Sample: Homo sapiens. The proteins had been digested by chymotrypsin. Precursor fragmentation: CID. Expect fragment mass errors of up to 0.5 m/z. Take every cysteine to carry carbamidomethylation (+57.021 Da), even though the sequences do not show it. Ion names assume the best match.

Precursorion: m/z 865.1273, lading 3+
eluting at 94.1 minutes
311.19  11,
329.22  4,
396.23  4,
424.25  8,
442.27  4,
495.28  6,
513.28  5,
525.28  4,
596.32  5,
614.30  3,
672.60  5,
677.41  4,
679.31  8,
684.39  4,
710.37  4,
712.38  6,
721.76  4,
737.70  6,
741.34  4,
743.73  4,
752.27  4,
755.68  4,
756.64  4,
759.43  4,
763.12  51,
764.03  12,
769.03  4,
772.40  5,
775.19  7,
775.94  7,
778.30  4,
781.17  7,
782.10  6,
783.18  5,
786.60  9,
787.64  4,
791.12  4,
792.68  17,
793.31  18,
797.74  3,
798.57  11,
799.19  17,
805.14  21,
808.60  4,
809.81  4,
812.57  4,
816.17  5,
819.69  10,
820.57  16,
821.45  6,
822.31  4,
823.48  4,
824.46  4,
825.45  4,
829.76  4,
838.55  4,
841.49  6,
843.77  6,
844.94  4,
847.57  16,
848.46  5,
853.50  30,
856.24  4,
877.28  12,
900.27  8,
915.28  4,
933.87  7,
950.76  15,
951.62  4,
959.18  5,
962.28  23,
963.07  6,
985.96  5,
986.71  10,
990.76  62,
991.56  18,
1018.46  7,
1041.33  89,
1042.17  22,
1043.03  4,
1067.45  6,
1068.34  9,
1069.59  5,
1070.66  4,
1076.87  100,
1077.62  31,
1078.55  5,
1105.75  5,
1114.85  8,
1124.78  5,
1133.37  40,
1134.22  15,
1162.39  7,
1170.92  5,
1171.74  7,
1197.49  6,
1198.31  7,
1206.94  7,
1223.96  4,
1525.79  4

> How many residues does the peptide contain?
24 residues long.

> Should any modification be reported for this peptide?
No reportable modification.

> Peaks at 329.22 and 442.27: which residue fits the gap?
They sit 113.05 apart, and that matches leucine or isoleucine (L/I) (residue mass 113.08).

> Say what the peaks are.
677.41 (y6) | 763.12 (y13++) | 820.57 (y14++ +D) | 877.28 (y15++ +I) | 962.28 (y17++ +GI) | 990.76 (y18++ +G) | 1041.33 (y19++ +T) | 1076.87 (y20++ +A) | 1133.37 (y21++ +I) | 798.57 (y22+++ +Q) | 329.22 (b3 +EAQ) | 442.27 (b4 +I) | 513.28 (b5 +A) | 614.30 (b6 +T) | 841.49 (b9 +GGI) | 959.18 (b18++) | 1114.85 (b21++ +PVD) | 805.14 (b23+++ +IA) | 772.40 (y7-H2O) | 311.19 (b3-H2O) | 424.25 (b4-H2O) | 495.28 (b5-H2O) | 710.37 (b8-H2O)

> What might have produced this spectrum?
EAQIATGGIIDPKESHRLPVDIAY (99%)